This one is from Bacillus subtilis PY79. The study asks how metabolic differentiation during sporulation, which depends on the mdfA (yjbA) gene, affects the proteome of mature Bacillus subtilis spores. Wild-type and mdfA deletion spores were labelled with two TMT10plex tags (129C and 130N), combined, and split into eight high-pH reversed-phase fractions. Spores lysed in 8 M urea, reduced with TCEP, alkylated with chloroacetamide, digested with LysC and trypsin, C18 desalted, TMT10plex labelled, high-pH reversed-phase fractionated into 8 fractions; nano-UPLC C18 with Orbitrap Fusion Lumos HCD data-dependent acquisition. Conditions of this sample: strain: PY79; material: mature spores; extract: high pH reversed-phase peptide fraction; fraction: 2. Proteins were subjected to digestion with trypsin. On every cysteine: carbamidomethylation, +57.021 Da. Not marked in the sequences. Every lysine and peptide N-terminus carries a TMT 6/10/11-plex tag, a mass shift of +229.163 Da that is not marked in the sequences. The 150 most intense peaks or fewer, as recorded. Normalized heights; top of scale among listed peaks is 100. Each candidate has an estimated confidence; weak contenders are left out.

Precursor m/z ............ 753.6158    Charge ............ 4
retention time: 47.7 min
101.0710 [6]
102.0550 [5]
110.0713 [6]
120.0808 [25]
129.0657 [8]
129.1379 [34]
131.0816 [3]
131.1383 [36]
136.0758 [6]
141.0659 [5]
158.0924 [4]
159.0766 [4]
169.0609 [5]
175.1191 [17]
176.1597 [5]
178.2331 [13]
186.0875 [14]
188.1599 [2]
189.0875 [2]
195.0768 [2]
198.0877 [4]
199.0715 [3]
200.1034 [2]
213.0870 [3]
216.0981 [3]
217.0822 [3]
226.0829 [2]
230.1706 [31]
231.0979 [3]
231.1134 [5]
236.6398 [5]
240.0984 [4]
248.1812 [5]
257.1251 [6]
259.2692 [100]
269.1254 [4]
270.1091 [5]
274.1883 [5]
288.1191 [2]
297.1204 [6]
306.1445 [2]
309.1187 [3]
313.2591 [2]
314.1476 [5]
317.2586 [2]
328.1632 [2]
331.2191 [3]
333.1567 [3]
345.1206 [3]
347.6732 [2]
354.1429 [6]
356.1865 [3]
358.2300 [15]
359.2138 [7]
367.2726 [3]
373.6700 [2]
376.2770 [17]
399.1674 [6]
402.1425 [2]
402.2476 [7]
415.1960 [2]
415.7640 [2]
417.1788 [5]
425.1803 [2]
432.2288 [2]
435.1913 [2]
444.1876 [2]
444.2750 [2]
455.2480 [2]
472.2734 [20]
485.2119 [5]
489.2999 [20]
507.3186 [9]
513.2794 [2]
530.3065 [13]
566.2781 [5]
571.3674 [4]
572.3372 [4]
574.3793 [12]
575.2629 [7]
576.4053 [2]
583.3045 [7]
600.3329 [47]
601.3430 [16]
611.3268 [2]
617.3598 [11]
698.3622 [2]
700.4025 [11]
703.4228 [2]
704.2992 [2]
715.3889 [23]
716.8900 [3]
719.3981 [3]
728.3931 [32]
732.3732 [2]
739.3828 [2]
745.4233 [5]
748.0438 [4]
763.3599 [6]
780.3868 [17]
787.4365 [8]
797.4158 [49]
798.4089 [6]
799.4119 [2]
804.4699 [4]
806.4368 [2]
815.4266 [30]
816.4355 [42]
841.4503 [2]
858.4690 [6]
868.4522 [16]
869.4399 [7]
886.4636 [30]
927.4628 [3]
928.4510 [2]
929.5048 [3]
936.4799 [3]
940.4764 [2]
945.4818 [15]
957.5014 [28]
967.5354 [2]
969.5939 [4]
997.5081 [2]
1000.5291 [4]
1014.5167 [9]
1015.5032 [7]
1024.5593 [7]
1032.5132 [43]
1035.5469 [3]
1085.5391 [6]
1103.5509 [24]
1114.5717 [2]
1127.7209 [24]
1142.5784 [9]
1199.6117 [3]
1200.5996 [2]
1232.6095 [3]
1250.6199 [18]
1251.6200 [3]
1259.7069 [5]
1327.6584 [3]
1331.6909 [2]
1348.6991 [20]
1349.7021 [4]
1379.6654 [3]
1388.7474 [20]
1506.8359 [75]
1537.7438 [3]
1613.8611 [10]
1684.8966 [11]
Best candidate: QNQQSAAGQGQFGTEFASETNAQQVR - 0.99
Chemical formula: C122[13C]4H196N39[15N]O46 | Calculated monoisotopic mass: 3010.4332 Da | Error: +0.3 ppm | Cleavages seen: 23 of 25 | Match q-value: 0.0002 | Taxon: Bacillus subtilis
Fragment matches:
immonium Q: 101.0710
immonium E: 102.0550
immonium F: 120.0808
internal AG: 129.0657
reporter ion: 129.1379
internal SA-28: 131.0816
reporter ion: 131.1383
internal SA-18: 141.0659
y1-17: 158.0924
internal SA: 159.0766
y1: 175.1191
internal GQ: 186.0875
internal SE-28: 189.0875
internal QS-18: 198.0877
internal SE-18: 199.0715
internal AQ: 200.1034
internal TE-18: 213.0870
internal QS: 216.0981
internal SE: 217.0822
intact tag: 230.1706
internal TE: 231.0979
internal QQ: 257.1251
internal GTE-18: 270.1091
y2: 274.1883
internal GTE: 288.1191
internal FGT: 306.1445
internal QGQ: 314.1476
internal AQQ: 328.1632
internal GQF: 333.1567
b1: 358.2300
y3: 402.2476
internal QQSA: 415.1960
internal FGTE: 435.1913
a2: 444.2750
b2-17: 455.2480
b2: 472.2734
y4-17: 513.2794
y4: 530.3065
a3: 572.3372
b3-17: 583.3045
b3: 600.3329
y6-17: 698.3622
a4: 700.4025
y6: 715.3889
b4: 728.3931
b5-18: 797.4158
b5-17: 798.4089
b5-17 isotope: 799.4119
b5: 815.4266
y7: 816.4355
a6: 858.4690
b6-18: 868.4522
b6-17: 869.4399
b6: 886.4636
y8-18: 927.4628
y8-17: 928.4510
a7: 929.5048
b7-17: 940.4764
y8: 945.4818
b7: 957.5014
b8: 1014.5167
y9: 1032.5132
y10-18: 1085.5391
y10: 1103.5509
b9: 1142.5784
b10: 1199.6117
y11-18: 1232.6095
y11: 1250.6199
y11 isotope: 1251.6200
b11: 1327.6584
y12: 1379.6654
y14: 1537.7438
Probable co-eluting peptide: SQEEQKAEPQAVEETVEHEPPKAEK (5+), giving y1 376.2770, y6 1127.7209, b7 1259.7069, b8 1388.7474, b10 1613.8611, b11 1684.8966